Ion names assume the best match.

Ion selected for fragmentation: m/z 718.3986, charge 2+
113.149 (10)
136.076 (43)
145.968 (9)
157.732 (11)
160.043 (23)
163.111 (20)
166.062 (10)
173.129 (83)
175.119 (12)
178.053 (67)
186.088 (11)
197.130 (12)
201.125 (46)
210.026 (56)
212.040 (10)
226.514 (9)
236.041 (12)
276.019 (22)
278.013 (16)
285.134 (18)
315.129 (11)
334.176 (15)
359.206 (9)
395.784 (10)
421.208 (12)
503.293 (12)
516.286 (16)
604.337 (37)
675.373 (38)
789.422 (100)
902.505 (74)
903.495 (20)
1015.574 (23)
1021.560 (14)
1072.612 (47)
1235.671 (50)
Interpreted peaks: 136.076 is immonium Y, 173.129 is a2, 175.119 is y1, 186.088 is internal NA, 201.125 is b2, 334.176 is internal YGL, 421.208 is b4, 503.293 is y5, 516.286 is b5-18, 604.337 is y6, 675.373 is y7, 789.422 is y8, 902.505 is y9, 1015.574 is y10, 1072.612 is y11, 1235.671 is y12
Top hit: TVYGLLNATSAAVR (confidence 99%)
Chemical formula: C63H106N18O20
Error: -0.3 ppm
Matched intensity: 63%
Bonds covered: 9 of 13
Stretches of unproven order: T1-V2, S10-V13

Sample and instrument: The sample was digested using trypsin. Fragmentation by HCD; spectra measured on Q Exactive.